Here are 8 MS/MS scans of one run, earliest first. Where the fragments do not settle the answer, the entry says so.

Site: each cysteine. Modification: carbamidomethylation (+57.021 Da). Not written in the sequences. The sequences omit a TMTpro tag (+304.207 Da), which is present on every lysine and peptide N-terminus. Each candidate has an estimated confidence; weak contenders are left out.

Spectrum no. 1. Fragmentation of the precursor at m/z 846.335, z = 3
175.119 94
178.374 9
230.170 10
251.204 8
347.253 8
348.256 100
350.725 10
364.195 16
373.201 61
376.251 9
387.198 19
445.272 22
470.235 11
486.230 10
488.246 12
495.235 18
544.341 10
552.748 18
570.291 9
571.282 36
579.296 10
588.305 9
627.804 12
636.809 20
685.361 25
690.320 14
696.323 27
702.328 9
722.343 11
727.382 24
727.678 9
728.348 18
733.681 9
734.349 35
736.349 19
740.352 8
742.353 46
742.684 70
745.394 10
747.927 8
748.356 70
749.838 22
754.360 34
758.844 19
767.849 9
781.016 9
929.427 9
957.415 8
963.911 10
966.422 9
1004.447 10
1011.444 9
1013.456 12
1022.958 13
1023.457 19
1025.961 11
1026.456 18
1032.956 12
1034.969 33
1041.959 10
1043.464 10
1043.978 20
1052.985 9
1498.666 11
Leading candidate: AS(+79.97)VRGS(+79.97)S(+79.97)EDDEDTRTPDR (fairly confident, 95%)
PTMs: phosphorylation on S2, phosphorylation on S6 and phosphorylation on S7; From protein: LEM domain-containing protein 2 (Lemd2, Q6DVA0); Protein positions: 144-161
Fragment matches:
175.119  y1+
348.256  a1+
350.725  b4-H3PO4++
364.195  y6-H2O++
373.201  y6++
376.251  b1+
387.198  y3+
445.272  b2-H3PO4+
470.235  y4-H2O+
486.230  y8-H2O++
488.246  y4+
495.235  y8++
544.341  b3-H3PO4+
552.748  y9++
727.382  y6-H2O+
745.394  y6+

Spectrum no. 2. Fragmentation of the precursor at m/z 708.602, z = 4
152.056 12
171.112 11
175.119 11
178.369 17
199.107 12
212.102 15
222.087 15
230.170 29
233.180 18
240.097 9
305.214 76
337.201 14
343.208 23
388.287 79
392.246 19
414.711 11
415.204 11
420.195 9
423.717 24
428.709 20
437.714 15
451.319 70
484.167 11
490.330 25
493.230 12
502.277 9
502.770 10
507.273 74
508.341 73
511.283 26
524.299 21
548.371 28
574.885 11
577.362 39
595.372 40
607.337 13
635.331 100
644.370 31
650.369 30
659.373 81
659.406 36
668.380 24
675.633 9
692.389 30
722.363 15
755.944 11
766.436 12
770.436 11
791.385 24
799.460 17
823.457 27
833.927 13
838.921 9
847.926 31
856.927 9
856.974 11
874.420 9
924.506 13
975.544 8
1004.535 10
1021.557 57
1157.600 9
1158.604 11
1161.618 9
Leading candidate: SDQSS(+79.97)TEDSGKPTGGNSGK (fairly confident, 85%); else SDQSST(+79.97)EDSGKPTGGNSGK (doubtful, 10%)
PTMs: phosphorylation on S5
Fragment matches for the first candidate:
171.112  internal PT-CO
199.107  internal PT
305.214  tag ion
392.246  b1+
451.319  y1+
490.330  y2-H2O+
502.277  y8-H2O++
502.770  y8-NH3++
507.273  b2+
508.341  y2+
511.283  y8++
577.362  y3-H2O+
595.372  y3+
607.337  a3+
635.331  b3+
692.389  y4-NH3+
722.363  b4+
755.944  y10++
766.436  y5+
791.385  b5-H3PO4+
799.460  y11++
823.457  y6+
856.927  b11-H3PO4++
856.974  y12++
924.506  y7+
1004.535  y8-NH3+
1021.557  y8+

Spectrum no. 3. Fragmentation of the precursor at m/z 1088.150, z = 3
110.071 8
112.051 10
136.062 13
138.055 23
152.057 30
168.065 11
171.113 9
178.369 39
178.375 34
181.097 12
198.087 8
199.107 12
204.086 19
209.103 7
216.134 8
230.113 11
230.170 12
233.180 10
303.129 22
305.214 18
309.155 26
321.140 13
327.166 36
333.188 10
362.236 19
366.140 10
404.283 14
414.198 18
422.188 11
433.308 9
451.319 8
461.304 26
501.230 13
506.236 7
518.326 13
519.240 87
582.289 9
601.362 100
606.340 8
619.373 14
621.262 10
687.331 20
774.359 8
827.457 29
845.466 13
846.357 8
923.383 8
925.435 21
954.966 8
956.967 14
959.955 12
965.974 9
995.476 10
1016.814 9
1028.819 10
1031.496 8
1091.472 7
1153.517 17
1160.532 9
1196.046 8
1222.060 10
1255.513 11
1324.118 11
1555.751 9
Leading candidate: GVGTPEPT(+79.97)NSAEEPEHAAN(+0.98)GSASPAPTQSS (fairly confident, 90%)
PTMs: phosphorylation on T8 and deamidation on N19
Fragment matches:
110.071  immonium H
171.113  internal TP-CO
181.097  internal TP-H2O
199.107  internal TP
209.103  internal HA
230.113  internal TQ
303.129  y3-H2O+
305.214  tag ion
309.155  internal PTQ-H2O
321.140  y3+
327.166  internal PTQ
362.236  b1+
414.198  internal PTQS
422.188  y4+
433.308  a2+
461.304  b2+
501.230  y5-H2O+
506.236  internal PEHAA
518.326  b3+
519.240  y5+
582.289  internal PAPTQS
601.362  b4-H2O+
619.373  b4+
621.262  internal PEHAAN(+0.98)
687.331  y7+
774.359  y8+
827.457  b6-H2O+
845.466  b6+
959.955  b16-H3PO4++
995.476  b17-H3PO4++
1160.532  b21-H3PO4++
1196.046  b22-H3PO4++
1555.751  b13-H3PO4+

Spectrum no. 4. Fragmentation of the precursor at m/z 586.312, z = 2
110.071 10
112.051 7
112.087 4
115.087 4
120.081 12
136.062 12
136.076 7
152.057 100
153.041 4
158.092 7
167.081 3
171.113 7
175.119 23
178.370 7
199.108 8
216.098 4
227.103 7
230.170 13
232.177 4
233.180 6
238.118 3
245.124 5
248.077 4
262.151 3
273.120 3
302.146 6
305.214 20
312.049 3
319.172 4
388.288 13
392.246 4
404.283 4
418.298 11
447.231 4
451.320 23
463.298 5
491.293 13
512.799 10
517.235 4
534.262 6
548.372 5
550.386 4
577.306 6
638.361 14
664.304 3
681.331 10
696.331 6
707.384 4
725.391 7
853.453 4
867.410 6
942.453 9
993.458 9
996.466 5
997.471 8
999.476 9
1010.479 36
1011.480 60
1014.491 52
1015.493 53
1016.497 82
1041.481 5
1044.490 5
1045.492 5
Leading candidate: WFSQGSR (confident, 99%)
PTMs: only the fixed ones
Fragment matches:
112.087  immonium R-NH3
120.081  immonium F
158.092  y1-NH3+
175.119  y1+
245.124  y2-NH3+
262.151  y2+
302.146  y3-NH3+
305.214  tag ion
319.172  y3+
447.231  y4+
463.298  a1+
491.293  b1+
517.235  y5-NH3+
534.262  y5+
577.306  parent-H2O++
638.361  b2+
664.304  y6-NH3+
681.331  y6+
707.384  b3-H2O+
725.391  b3+
853.453  b4+

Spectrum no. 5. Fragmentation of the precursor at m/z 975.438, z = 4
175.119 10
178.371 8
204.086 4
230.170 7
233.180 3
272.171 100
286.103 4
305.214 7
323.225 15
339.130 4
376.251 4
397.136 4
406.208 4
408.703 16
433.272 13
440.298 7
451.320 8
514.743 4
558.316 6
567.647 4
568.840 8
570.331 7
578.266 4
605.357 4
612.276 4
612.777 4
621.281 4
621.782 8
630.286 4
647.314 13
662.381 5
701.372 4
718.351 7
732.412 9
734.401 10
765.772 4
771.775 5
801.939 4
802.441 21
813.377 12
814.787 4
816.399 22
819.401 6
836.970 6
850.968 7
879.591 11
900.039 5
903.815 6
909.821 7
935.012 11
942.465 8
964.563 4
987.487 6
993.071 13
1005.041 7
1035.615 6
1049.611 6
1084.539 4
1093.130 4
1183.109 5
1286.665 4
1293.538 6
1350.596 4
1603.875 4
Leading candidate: AAKPCPTEAS(+79.97)PPAAS(+79.97)PSGDSS(+79.97)PPATAPYDPR (doubtful, 35%); else AAKPCPTEAS(+79.97)PPAASPSGDS(+79.97)S(+79.97)PPATAPYDPR (doubtful, 15%); else AAKPCPTEAS(+79.97)PPAAS(+79.97)PSGDS(+79.97)SPPATAPYDPR (doubtful, 10%); else AAKPCPTEAS(+79.97)PPAAS(+79.97)PS(+79.97)GDSSPPATAPYDPR (doubtful, 10%); else another sequence or form (doubtful, 30%)
Fragment matches for the first candidate:
175.119  y1+
272.171  y2+
305.214  tag ion
376.251  b1+
440.298  b3++
568.840  b5++
630.286  y5-NH3+
647.314  y5+
718.351  y6+
732.412  b8++
802.441  b10-H3PO4++
819.401  y7+
850.968  b11-H3PO4++
879.591  b3+
935.012  b13-H3PO4++
987.487  y9+
1084.539  y10+
1603.875  b10-H3PO4+

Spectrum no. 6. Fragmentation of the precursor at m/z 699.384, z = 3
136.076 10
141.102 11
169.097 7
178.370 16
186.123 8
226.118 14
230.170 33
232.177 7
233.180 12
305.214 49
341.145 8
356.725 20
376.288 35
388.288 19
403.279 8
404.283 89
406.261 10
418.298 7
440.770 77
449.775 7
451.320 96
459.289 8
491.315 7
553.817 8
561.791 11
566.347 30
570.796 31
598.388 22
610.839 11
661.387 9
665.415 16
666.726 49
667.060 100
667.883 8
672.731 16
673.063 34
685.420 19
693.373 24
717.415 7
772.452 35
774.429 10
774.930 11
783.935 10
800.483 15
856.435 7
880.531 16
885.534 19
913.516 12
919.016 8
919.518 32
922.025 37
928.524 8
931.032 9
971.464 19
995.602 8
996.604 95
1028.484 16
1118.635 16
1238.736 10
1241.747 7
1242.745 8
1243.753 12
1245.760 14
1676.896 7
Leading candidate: PGPRVS(+79.97)PENLVDK (confident, 99%)
PTMs: phosphorylation on S6; From protein: Nuclear receptor corepressor 1 (Ncor1, Q60974); Protein positions: 2129-2141
Fragment matches:
305.214  tag ion
341.145  internal PEN
356.725  b4++
406.261  b5++
440.770  b6-H3PO4++
451.320  y1+
459.289  b2+
553.817  b8-H3PO4++
566.347  y2+
610.839  b9-H3PO4++
665.415  y3+
666.726  parent-H3PO4+++
667.060  parent-H3PO4+++ iso1
774.429  b12-H3PO4++
774.930  b12-H3PO4++ iso1
880.531  b6-H3PO4+
1118.635  y7+

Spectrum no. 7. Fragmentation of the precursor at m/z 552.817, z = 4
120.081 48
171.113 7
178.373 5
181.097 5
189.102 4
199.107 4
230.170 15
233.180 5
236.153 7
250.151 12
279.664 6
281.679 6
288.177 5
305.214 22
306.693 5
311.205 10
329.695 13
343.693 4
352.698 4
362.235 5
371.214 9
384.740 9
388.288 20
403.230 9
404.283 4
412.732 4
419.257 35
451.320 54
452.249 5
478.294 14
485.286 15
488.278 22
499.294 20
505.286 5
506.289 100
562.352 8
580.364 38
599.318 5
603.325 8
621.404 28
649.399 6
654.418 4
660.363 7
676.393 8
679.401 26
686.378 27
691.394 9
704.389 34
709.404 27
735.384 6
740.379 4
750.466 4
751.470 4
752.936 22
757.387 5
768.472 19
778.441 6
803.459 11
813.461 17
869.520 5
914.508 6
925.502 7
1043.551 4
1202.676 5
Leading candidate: NSPTFKS(-18.01)FEEK (fairly confident, 85%); else another sequence or form (doubtful, 15%)
PTMs: dehydration on S7; From protein: Tumor protein D52 (Tpd52, Q62393); Protein positions: 169-179
Fragment matches:
120.081  immonium F
171.113  internal PT-CO
181.097  internal PT-H2O
199.107  internal PT
281.679  y2-H2O++
305.214  tag ion
419.257  b1+
451.320  y1+
478.294  a2+
488.278  b2-H2O+
506.289  b2+
562.352  y2-H2O+
580.364  y2+
649.399  internal FKS(-18.01)
676.393  a4+
679.401  y6++
686.378  b4-H2O+
691.394  y3-H2O+
704.389  b4+
709.404  y3+
752.936  y7++
778.441  internal KS(-18.01)FE
803.459  y8++
925.502  y5+

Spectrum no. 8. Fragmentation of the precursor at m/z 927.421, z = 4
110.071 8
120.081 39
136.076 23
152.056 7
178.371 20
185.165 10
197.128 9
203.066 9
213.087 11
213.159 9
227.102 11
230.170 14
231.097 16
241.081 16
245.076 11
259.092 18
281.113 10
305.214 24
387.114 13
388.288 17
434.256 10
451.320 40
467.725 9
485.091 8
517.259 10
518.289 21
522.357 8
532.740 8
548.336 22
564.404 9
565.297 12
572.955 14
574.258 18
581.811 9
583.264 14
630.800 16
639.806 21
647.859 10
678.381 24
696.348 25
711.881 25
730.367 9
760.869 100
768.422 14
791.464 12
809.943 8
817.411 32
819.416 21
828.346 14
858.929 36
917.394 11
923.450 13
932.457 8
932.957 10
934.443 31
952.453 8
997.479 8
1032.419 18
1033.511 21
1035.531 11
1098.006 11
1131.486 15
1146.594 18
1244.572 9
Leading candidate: GSS(+79.97)PDVHTLLEITEESDAVLVDKS(+79.97)DS(+79.97)D (fairly confident, 85%); else GS(+79.97)SPDVHTLLEITEESDAVLVDKS(+79.97)DS(+79.97)D (doubtful, 10%)
PTMs: phosphorylation on S3, phosphorylation on S24 and phosphorylation on S26; From protein: Caveolae-associated protein 1 (Cavin1, O54724); Protein positions: 366-392
Fragment matches for the first candidate:
110.071  immonium H
185.165  internal VL-CO
203.066  y2-H3PO4+
213.087  internal PD
213.159  internal VL
231.097  internal TE
241.081  internal EE-H2O
259.092  internal EE
305.214  tag ion
485.091  y4-H3PO4+
518.289  b3-H3PO4+
532.740  b7++
548.336  internal DK
574.258  b8-H2O++
583.264  b8++
630.800  b9-H2O++
639.806  b9++
696.348  b10++
711.881  b11-H3PO4++
730.367  b5-H3PO4+
760.869  b11++
768.422  b12-H3PO4++
817.411  b12++
828.346  b5+
858.929  b13-H2O++
917.394  y5-H3PO4+
923.450  b14-H2O++
932.457  b14++
932.957  b14++ iso1
1032.419  y6-H3PO4+
1098.006  b17++
1131.486  y7-H3PO4+
1244.572  y8-H3PO4+

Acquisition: Species sampled: Mus musculus. Recorded for this sample: material: pancreas tissue; extract: phosphopeptide enrichment (Fe-NTA). Digest: trypsin. Instrument and fragmentation method: Orbitrap Fusion Lumos, HCD.